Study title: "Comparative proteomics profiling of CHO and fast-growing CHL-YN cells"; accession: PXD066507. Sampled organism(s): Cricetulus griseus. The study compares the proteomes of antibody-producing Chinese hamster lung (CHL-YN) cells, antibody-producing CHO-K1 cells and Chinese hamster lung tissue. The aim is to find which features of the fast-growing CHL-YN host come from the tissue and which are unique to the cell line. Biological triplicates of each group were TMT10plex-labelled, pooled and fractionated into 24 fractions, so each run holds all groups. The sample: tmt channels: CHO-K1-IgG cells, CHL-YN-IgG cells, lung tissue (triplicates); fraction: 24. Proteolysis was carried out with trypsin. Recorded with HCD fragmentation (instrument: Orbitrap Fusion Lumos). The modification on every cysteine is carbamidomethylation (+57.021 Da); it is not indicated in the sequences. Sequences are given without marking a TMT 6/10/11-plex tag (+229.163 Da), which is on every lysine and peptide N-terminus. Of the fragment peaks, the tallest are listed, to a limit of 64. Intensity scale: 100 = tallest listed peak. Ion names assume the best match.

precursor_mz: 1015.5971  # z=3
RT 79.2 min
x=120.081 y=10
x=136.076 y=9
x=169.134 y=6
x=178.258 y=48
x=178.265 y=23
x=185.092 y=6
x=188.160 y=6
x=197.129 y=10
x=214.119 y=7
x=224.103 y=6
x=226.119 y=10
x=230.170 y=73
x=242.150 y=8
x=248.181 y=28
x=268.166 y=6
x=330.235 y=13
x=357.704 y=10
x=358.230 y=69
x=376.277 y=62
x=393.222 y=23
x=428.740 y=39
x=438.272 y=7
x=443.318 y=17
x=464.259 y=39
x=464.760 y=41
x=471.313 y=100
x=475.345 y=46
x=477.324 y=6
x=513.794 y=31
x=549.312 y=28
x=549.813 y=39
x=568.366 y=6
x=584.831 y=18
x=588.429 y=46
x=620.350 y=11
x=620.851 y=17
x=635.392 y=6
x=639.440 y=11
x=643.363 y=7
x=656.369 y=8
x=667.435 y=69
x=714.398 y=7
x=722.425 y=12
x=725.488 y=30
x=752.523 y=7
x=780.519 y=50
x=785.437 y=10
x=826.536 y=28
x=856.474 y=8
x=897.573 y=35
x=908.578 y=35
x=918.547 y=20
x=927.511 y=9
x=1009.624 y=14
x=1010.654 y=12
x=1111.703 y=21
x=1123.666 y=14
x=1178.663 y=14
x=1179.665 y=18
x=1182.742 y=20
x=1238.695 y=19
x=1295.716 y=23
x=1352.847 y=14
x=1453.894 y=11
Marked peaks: 169.134 [int. PV-CO], 185.092 [int. PS], 197.129 [int. PV], 230.170 [cleaved tag], 242.150 [int. LQ], 330.235 [a_1], 358.230 [b_1], 376.277 [y_1], 438.272 [int. PVLQ], 443.318 [a_2], 471.313 [b_2], 475.345 [y_2], 568.366 [b_3], 588.429 [y_3], 639.440 [a_4], 667.435 [b_4], 725.488 [y_4], 752.523 [a_5], 780.519 [b_5], 826.536 [y_5], 897.573 [y_6], 908.578 [b_6], 1009.624 [b_7], 1010.654 [y_7], 1111.703 [y_8], 1123.666 [b_8], 1182.742 [y_9], 1352.847 [y_11], 1453.894 [y_12]
ID: QIPVLQTNNGPSLTGLATIATHLVK
How sure: near certain
Mods: only the fixed ones
Elemental formula: C131[13C]8H236N34[15N]2O39
Calculated mass: 3043.7800 Da
Precursor error: -3.4 ppm
Matched intensity: 58%
Bond coverage: 19 of 24
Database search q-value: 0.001
Measured neutral mass: 3043.769 Da
Order taken from the database: N9-L13, G15-L16
Probable co-eluting peptide: EAAAAAAAAVAAAAAAAAAAEPYPVSGTTK, 3+, precursor 1015.22. Ions: 477.324 [y_2], 635.392 [y_4], 643.363 [b_5], 714.398 [b_6], 722.425 [y_5], 785.437 [b_7], 856.474 [b_8], 918.547 [y_7], 927.511 [b_9], 1178.663 [y_9]